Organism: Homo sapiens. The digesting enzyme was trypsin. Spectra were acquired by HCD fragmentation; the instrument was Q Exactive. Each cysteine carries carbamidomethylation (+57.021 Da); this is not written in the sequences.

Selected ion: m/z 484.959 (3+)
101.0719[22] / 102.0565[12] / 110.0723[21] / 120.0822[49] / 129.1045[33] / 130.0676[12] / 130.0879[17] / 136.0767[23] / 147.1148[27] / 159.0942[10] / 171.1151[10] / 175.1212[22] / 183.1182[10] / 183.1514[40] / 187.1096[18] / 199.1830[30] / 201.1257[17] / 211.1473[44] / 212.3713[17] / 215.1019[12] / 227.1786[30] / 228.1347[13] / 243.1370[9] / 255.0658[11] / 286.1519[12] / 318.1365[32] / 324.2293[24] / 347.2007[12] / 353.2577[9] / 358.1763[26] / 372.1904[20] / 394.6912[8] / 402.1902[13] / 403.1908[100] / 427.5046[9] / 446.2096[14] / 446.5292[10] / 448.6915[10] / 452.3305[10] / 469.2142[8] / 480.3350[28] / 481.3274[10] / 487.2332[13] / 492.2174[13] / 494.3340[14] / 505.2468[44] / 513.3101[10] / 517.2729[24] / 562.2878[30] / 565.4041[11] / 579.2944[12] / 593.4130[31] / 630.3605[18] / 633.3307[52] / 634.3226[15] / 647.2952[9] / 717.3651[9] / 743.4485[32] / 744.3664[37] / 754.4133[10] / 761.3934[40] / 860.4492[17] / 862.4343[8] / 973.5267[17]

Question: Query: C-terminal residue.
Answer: K, that is, lysine.

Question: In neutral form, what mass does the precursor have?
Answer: The calculation (m/z − 1.00728) × 3 returns 1451.855 Da.

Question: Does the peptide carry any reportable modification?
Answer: Nope.

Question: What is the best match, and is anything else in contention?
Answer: LGVPIIVQASQAEK (confidence 0.99)

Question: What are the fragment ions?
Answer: 101.07: Imm-Q, 102.06: Imm-E, 129.10: y(1)-H2O, 130.07: y(2)-NH3(2+), 130.09: y(1)-NH3, 147.11: y(1), 171.12: b(2), 347.20: y(3), 358.18: int ASQA, 372.19: y(7)-H2O(2+), 562.29: y(5), 593.41: b(6), 633.33: y(6), 744.37: y(7)-NH3, 761.39: y(7), 860.45: y(8), 973.53: y(9)

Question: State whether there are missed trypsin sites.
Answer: Missed cleavages: none.

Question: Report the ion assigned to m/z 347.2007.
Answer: mz=347.2007; ion=y(3); description=the last 3 residues (AEK), charge 1+